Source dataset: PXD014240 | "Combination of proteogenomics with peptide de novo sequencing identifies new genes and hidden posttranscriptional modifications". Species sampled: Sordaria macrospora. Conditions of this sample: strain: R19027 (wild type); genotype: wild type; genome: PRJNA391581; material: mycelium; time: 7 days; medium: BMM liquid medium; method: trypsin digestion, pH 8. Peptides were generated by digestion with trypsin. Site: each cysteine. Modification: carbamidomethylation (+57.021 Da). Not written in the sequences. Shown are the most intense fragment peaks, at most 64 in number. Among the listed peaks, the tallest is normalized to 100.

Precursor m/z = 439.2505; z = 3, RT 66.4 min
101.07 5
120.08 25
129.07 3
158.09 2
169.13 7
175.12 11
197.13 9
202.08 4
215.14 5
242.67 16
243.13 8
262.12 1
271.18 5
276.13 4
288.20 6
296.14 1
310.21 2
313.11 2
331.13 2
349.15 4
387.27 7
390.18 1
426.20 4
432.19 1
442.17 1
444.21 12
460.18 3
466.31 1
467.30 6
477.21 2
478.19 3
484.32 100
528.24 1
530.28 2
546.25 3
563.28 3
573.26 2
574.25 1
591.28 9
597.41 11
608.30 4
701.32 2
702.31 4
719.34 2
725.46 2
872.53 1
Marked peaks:
101.07: imm(Q)
120.08: imm(F)
158.09: y_1-NH3
169.13: int(PV-CO)
175.12: y_1
197.13: int(PV)
202.08: int(SN)
215.14: a_2
242.67: y_4 2+
243.13: b_2
262.12: int(NF)
271.18: y_2-NH3
276.13: int(FQ)
288.20: y_2
310.21: int(IPV)
313.11: int(ESN-H2O)
331.13: int(ESN)
349.15: int(SNF)
387.27: y_3
390.18: int(NFQ)
426.20: b_4-H2O
444.21: b_4
466.31: y_4-H2O
467.30: y_4-NH3
477.21: int(SNFQ)
478.19: int(ESNF)
484.32: y_4
563.28: a_5
573.26: b_5-H2O
574.25: b_5-NH3
591.28: b_5
597.41: y_5
701.32: b_6-H2O
702.31: b_6-NH3
719.34: b_6
725.46: y_6
872.53: y_7
Peptide: IESNFQIPVLR - 0.99
PTMs: none; Formula: C60H98N16O17; Precursor error: +0.1 ppm; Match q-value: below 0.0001; Residues whose order the peaks leave open: I1-E2, S3-N4